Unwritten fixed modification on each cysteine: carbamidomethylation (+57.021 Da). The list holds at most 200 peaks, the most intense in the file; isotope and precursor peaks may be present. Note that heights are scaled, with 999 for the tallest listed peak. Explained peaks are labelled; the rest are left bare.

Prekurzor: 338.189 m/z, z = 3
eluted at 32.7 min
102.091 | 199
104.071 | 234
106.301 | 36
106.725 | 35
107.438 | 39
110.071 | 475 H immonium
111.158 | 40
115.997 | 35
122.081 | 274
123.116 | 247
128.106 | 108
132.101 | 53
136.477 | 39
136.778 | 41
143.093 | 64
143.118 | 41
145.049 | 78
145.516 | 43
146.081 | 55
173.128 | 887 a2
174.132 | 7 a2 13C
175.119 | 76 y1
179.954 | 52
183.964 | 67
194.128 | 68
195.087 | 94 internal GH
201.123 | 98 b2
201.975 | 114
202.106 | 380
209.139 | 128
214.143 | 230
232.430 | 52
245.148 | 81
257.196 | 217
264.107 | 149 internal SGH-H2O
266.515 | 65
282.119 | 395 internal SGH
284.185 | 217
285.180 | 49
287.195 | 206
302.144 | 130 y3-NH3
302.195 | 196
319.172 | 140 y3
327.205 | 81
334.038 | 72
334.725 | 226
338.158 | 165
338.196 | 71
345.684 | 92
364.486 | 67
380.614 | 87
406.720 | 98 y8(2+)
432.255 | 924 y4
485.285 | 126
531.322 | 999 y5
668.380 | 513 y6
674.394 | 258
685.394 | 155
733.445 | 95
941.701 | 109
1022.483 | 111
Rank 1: SISGHVLSGR
Confidence: secure
Competing matches: none found
Modified residues: none | Chemical formula: C42H73N15O14 | Calculated monoisotopic mass: 1011.5461 Da | Matched intensity: 48% | Bond coverage: 6 of 9 | Protein's organism: Homo sapiens

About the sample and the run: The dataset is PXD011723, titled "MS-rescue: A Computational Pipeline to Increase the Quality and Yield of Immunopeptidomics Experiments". The specimen is from Homo sapiens. Immunopeptidomics of the Jurkat T-cell leukemia line, in which HLA class I peptides were isolated after cell lysis with different detergents at concentrations above or below their critical micelle concentration. The data serve to test a computational pipeline that refines peptide-spectrum assignment using the HLA allele binding specificities of the cell line. Sample details: strain: Jurkat; material: cells; health: T-cell acute lymphoblastic leukemia; treatment: lysis with Triton X-100; dose: 0.113% (w/v); detergent concentration: high relative to critical micelle concentration; extract: HLA class I immunoprecipitation (W6/32); fraction: pooled even fractions. No protease step here; the peptides were measured undigested. Acquired on Orbitrap Fusion Lumos.